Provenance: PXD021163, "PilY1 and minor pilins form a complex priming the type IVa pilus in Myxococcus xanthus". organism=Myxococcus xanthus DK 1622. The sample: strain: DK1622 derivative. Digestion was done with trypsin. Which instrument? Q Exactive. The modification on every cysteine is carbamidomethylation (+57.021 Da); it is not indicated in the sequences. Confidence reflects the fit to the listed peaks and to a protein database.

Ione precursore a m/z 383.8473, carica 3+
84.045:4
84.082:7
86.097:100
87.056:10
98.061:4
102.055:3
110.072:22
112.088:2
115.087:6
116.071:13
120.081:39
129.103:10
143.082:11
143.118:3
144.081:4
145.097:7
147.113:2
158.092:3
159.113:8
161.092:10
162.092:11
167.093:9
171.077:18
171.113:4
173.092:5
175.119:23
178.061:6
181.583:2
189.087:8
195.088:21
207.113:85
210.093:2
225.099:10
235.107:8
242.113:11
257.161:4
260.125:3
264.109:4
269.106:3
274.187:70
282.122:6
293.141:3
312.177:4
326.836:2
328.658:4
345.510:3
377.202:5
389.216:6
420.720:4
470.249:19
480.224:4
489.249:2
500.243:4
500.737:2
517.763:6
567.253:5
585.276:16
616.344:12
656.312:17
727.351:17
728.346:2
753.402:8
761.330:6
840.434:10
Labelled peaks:
110.072 imm H
112.088 imm R-NH3
120.081 imm F
158.092 y1-NH3+
175.119 y1+
207.113 y3++
235.107 b2+
242.113 int. STA-H2O
260.125 int. STA
293.141 y5++
312.177 y2+
328.658 y6++
470.249 y4+
567.253 y5-H2O+
585.276 y5+
656.312 y6+
727.351 y7+
Proposed peptide: SFSTAADGTHR - high
PTMs: none
Formula: C47H72N16O18
Monoisotopic mass: 1148.5210 Da
Share of listed intensity explained: 38%
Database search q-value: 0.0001
From protein: Alpha-2-macroglobulin (MXAN_0585, Q1DES0)